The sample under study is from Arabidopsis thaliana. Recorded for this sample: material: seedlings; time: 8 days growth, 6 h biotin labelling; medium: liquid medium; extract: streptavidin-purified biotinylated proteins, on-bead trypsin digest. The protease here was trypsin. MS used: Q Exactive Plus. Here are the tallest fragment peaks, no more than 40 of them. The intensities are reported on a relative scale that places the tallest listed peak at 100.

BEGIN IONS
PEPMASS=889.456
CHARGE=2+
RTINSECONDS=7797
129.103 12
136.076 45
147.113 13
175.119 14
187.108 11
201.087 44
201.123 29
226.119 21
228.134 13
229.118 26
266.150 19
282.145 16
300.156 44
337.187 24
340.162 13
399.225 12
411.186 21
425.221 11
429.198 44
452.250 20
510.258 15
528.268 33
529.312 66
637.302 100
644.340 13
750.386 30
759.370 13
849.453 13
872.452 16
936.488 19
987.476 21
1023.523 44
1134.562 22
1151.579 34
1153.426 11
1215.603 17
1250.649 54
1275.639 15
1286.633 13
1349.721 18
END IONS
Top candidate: EVAEVVQSSVLPDMFK - very high
Modifications: none | Formula: C79H128N18O26S | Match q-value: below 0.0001 | Precursor neutral mass: 1776.897 Da | Order not fixed by the main ion series: E1-V2, P12-D13, M14-F15
Fragment assignments:
mz,ion
637.302,y5
1250.649,y11
300.156,b3
201.087,internal-AE
429.198,b4
1023.523,y9
1151.579,y10
528.268,b5
750.386,y6
201.123,a2
229.118,b2
411.186,b4-H2O
936.488,y8
1349.721,y12
282.145,b3-H2O
510.258,b5-H2O
228.134,internal-VQ
147.113,y1
849.453,y7
399.225,internal-VAEV
129.103,y1-H2O
425.221,y3
187.108,internal-SV